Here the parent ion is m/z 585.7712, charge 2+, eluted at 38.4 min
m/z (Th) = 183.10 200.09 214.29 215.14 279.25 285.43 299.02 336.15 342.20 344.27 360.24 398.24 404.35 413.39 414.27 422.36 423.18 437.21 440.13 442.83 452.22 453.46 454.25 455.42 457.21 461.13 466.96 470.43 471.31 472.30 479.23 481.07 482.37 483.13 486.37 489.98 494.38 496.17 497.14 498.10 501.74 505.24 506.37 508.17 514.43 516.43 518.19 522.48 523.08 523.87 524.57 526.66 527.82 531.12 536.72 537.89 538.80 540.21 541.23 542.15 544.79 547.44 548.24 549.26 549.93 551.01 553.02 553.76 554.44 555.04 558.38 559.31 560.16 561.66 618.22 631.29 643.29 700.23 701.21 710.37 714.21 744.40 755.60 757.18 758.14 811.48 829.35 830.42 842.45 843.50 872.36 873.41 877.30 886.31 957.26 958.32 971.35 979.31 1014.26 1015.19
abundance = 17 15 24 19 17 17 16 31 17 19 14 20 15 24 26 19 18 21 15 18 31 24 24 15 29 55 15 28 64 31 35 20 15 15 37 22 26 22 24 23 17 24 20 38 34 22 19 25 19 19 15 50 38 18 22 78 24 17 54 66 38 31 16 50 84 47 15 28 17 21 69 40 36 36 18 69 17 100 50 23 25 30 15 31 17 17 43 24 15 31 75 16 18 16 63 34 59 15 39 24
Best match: [Carbamidomethyl]-VGQEGADYFK (70%)
Observed mass: 1169.528 Da
Fragment matches: 342.20 b3 | 440.13 y3-NH3 | 457.21 y3 | 479.23 y8²⁺ | 643.29 y5 | 700.23 y6 | 701.21 y6 13C | 714.21 b7 | 829.35 y7 | 830.42 y7 13C | 877.30 b8 | 957.26 y8 | 958.32 y8 13C | 1014.26 y9 | 1015.19 y9 13C

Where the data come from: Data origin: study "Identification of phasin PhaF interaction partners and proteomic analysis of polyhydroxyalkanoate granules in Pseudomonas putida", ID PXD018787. Organism of origin: Pseudomonas putida KT2440. Sample details: strain: KT2440; material: PHA granules; medium: M63 nitrogen-limited minimal medium with 15 mM sodium octanoate; time: 24 hours; extract: glycerol gradient granule isolation. The proteins had been digested by trypsin. Note that the data were acquired on LTQ Orbitrap Velos with CID fragmentation. Fragment masses are of low resolution, good to about 0.5 m/z.